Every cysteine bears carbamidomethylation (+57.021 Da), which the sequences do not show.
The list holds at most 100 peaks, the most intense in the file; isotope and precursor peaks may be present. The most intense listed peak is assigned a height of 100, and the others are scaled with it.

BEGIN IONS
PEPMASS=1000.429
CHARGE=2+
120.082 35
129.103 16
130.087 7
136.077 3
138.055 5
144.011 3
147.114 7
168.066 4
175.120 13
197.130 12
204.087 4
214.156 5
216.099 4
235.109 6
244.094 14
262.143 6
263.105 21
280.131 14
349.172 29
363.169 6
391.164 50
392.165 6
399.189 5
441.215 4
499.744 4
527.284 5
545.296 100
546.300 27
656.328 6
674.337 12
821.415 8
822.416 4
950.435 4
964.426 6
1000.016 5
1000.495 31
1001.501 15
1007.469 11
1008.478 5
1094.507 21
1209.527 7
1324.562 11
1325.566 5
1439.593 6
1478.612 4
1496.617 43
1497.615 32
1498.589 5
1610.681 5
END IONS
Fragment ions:
* 147.114 = y1
* 262.143 = y2
* 349.172 = y3
* 545.296 = y5
* 674.337 = y6
* 821.415 = y7
* 950.435 = y8
* 1007.469 = y9
* 1094.507 = y10
* 1209.527 = y11
* 1324.562 = y12
* 1439.593 = y13
* 1496.617 = y14
* 263.105 = b2
* 391.164 = b3
* 129.103 = y1-H2O
* 130.087 = y1-NH3
* 527.284 = y5-H2O
* 656.328 = y6-H2O
* 1478.612 = y14-H2O
* 235.109 = a2
* 363.169 = a3
* 197.130 = int PV
* 216.099 = int DQ-CO
* 244.094 = int DQ
* 399.189 = int PVSD
* 120.082 = F immonium
* 392.165 = b3+i
* 546.300 = y5+i
* 822.416 = y7+i
* 1008.478 = y9+i
* 1325.566 = y12+i
* 1497.615 = y14+i
Assignment: FDQIGDDDSGEFEPVSDK
Estimated confidence: almost certain, 99%
Mods: none; Intensity explained: 81%; Bond coverage: 15 of 17; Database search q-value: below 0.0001; Precursor neutral mass: 1998.843 Da; Order not fixed by the main ion series: F1-D2, P14-V15

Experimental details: Species: Arabidopsis thaliana. Digestion was done with trypsin. Data acquired on Q Exactive.